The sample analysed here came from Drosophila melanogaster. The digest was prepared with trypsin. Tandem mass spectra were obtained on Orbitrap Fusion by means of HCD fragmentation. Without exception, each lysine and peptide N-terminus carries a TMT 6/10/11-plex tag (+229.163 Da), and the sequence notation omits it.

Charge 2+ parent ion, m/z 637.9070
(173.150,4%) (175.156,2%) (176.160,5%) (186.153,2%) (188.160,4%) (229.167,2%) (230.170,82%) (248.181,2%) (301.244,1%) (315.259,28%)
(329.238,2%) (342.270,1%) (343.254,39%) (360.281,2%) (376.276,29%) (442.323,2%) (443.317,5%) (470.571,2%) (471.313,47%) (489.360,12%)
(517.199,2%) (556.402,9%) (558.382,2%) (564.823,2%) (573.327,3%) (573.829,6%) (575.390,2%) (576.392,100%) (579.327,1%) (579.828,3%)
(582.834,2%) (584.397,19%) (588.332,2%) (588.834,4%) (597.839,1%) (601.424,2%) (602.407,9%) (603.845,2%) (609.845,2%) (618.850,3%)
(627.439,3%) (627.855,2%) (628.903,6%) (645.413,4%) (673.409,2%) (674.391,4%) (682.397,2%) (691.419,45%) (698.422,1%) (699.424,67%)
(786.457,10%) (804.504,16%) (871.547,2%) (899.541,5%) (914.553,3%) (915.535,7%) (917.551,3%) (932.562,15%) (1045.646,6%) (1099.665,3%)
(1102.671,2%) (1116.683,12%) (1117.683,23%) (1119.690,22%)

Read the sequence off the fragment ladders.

The precursor is at m/z 637.9070, its charge is 2+, and its neutral mass is 1273.799 Da.

y ladder (C-terminus first), start = water + proton (19.018):
y1 376.276: +357.258 = K(+229.16)
y2 489.360: +113.084 = L/I
y3 576.392: +87.032 = S
y4 691.419: +115.027 = D
y5 804.504: +113.085 = L/I
y6 932.562: +128.058 = Q
Gap between the last y ion and the whole peptide (MH+): 342.24 = L/I with the terminal +229.16

b fragments, read from the N-terminus, starting with one proton (1.007):
b1 343.254: +342.247 = L/I with the terminal +229.16
b2 471.313: +128.059 = Q
b3 584.397: +113.084 = L/I
b4 699.424: +115.027 = D
b5 786.457: +87.033 = S
b6 899.541: +113.084 = L/I
From the final b ion to the whole peptide (MH+ minus water): 357.26 = K(+229.16)

The matched peptide is IQLDSLK, calculated mass 1273.801 Da. Note that the steps do not separate L from I.

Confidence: 0.99
Fragment ions:
* 576.392 = y3
* 230.170 = tag ion
* 699.424 = b4
* 471.313 = b2
* 691.419 = y4
* 343.254 = b1
* 376.276 = y1
* 315.259 = a1
* 584.397 = b3
* 804.504 = y5
* 932.562 = y6
* 489.360 = y2
* 786.457 = b5
* 556.402 = a3
* 915.535 = y6-17
* 628.903 = precursor-18^2
* 443.317 = a2
* 899.541 = b6
* 674.391 = y4-17
* 914.553 = y6-18
* 558.382 = y3-18
* 871.547 = a6
* 673.409 = y4-18
* 682.397 = b4-17